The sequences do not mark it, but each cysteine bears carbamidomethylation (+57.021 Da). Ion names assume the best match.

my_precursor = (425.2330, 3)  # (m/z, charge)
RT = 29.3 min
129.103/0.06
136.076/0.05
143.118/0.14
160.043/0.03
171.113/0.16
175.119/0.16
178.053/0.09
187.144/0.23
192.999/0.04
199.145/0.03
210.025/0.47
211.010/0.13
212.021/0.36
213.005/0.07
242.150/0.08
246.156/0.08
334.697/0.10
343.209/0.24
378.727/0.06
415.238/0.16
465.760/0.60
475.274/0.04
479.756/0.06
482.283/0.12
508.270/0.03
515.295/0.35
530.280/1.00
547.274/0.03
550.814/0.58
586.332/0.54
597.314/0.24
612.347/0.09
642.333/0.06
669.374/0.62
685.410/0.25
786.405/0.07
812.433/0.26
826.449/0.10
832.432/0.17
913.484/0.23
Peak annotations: y1+ = 175.119 | y2+ = 246.156 | y7++ = 415.238 | y8++ = 479.756 | y9++ = 530.280 | y5-NH3+ = 642.333 | y7-NH3+ = 812.433 | a2+ = 187.144
Sequence: TITEGLRQEAR 0.99
Mods: none
Molecular formula: C52H92N18O19
Mass error: -1.1 ppm
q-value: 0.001
Protein match: Guanylate kinase 1 (CHLRE_09g394102v5, A0A2K3DEF1)
Taxon: Chlamydomonas reinhardtii
Observed mass: 1272.677 Da

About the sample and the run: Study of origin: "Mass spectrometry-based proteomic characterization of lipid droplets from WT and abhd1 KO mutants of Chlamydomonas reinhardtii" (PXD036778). This sample is of Chlamydomonas reinhardtii origin. Sample details: material: isolated lipid droplets; treatment: nitrogen starvation; genotype: abhd1-1 knockout. Cleavage enzyme: trypsin. The data come from Q Exactive HF.